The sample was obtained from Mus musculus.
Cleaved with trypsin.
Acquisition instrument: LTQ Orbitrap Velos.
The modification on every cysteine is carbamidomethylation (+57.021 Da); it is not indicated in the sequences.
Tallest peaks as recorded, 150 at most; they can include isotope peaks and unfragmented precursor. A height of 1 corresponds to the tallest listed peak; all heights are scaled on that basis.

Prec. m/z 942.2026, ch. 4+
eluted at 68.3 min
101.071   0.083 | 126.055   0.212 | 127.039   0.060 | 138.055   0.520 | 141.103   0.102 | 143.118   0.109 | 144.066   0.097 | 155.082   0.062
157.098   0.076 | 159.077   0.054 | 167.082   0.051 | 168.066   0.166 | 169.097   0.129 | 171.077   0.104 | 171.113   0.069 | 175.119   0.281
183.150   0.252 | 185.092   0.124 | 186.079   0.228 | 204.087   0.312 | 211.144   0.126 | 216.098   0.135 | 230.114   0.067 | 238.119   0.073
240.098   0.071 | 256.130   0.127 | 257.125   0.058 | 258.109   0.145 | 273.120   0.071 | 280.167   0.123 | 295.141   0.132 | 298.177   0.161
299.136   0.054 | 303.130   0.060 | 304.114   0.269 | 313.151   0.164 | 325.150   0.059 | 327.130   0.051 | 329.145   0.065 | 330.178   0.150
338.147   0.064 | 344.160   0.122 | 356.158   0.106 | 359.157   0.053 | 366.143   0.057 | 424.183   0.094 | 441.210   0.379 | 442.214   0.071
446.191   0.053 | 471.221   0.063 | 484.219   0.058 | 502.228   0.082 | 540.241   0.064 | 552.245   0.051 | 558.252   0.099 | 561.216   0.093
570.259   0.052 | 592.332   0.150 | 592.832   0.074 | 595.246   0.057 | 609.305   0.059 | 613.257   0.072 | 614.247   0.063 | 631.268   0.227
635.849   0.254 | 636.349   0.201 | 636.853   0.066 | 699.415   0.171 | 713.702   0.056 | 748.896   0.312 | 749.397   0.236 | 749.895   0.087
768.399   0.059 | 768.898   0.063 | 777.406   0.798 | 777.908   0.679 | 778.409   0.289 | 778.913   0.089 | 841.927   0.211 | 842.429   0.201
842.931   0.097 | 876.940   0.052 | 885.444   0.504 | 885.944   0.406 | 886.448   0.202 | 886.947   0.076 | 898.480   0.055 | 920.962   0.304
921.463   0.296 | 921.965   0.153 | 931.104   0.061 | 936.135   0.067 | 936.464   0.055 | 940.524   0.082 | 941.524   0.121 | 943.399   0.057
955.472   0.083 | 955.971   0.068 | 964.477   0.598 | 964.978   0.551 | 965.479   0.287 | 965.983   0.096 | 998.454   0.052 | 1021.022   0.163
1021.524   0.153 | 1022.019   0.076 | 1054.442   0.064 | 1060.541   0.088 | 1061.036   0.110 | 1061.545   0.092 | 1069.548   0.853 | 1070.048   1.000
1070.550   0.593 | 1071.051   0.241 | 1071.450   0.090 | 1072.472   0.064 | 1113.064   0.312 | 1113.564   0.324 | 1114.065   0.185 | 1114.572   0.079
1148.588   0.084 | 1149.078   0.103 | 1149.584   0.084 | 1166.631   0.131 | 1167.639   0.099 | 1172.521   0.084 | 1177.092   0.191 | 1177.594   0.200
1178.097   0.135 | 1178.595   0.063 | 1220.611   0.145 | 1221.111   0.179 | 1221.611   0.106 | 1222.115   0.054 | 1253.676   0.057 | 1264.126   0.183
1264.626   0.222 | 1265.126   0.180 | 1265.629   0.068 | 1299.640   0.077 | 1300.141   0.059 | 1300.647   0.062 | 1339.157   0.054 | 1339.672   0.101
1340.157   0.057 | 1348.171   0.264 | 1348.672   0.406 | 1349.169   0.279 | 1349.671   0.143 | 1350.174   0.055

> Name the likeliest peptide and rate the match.
- ANSTQEPSQQPASSGASPLSASEGPESPGSSRPSVAGLR (99%)

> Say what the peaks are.
101.071 -> imm(Q), 141.103 -> int(PA-CO), 143.118 -> int(VA-CO), 155.082 -> int(GP), 157.098 -> int(PS-CO), 159.077 -> int(AS), 167.082 -> int(PS-H2O), 169.097 -> int(PA), 171.113 -> int(VA), 175.119 -> y1, 183.150 -> int(PL-CO), 185.092 -> int(PS), 211.144 -> int(PL), 216.098 -> int(SQ), 230.114 -> int(TQ), 238.119 -> int(PAS-H2O), 240.098 -> int(QE-H2O), 256.130 -> int(PAS), 257.125 -> int(QQ), 258.109 -> int(QE), 273.120 -> b3, 280.167 -> int(SPL-H2O), 295.141 -> int(PSQ-H2O), 298.177 -> int(SPL), 303.130 -> int(NST), 313.151 -> int(PSQ), 329.145 -> int(SPGS), 344.160 -> int(SQQ), 356.158 -> b4-H2O, 359.157 -> int(TQE), 441.210 -> int(PSQQ), 442.214 -> int(PSQQ) M+1, 446.191 -> int(STQE), 471.221 -> int(PASSGA), 484.219 -> b5-H2O, 502.228 -> b5, 592.332 -> y12++, 592.832 -> y12++ M+1, 613.257 -> b6-H2O, 614.247 -> b6-NH3, 631.268 -> b6, 635.849 -> y13++, 636.349 -> y13++ M+1, 636.853 -> y13++ M+2, 699.415 -> y7, 748.896 -> y15++, 749.397 -> y15++ M+1, 749.895 -> y15++ M+2, 768.399 -> y16-H2O++, 768.898 -> y16-NH3++, 777.406 -> y16++, 777.908 -> y16++ M+1, 778.409 -> y16++ M+2, 778.913 -> y16++ M+3, 841.927 -> y17++, 842.429 -> y17++ M+1, 842.931 -> y17++ M+2, 885.444 -> y18++, 885.944 -> y18++ M+1, 886.448 -> y18++ M+2, 886.947 -> y18++ M+3, 920.962 -> y19++, 921.463 -> y19++ M+1, 921.965 -> y19++ M+2, 955.472 -> y20-H2O++, 955.971 -> y20-H2O++ M+1, 964.477 -> y20++, 964.978 -> y20++ M+1, 965.479 -> y20++ M+2, 965.983 -> y20++ M+3, 1021.022 -> y21++, 1021.524 -> y21++ M+1, 1022.019 -> y21++ M+2, 1054.442 -> b10-NH3, 1060.541 -> y22-H2O++, 1061.036 -> y22-H2O++ M+1, 1061.545 -> y22-H2O++ M+2, 1069.548 -> y22++, 1070.048 -> y22++ M+1, 1070.550 -> y22++ M+2, 1071.051 -> y22++ M+3, 1113.064 -> y23++, 1113.564 -> y23++ M+1, 1114.065 -> y23++ M+2, 1114.572 -> y23++ M+3, 1148.588 -> y24++, 1166.631 -> y12-NH3, 1167.639 -> y12-NH3 M+1, 1177.092 -> y25++, 1177.594 -> y25++ M+1, 1178.097 -> y25++ M+2, 1178.595 -> y25++ M+3, 1220.611 -> y26++, 1221.111 -> y26++ M+1, 1221.611 -> y26++ M+2, 1222.115 -> y26++ M+3, 1264.126 -> y27++, 1264.626 -> y27++ M+1, 1265.126 -> y27++ M+2, 1265.629 -> y27++ M+3, 1299.640 -> y28++, 1300.141 -> y28++ M+1, 1300.647 -> y28++ M+2, 1339.157 -> y29-H2O++, 1348.171 -> y29++, 1348.672 -> y29++ M+1, 1349.169 -> y29++ M+2, 1349.671 -> y29++ M+3

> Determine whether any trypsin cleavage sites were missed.
Count: 0.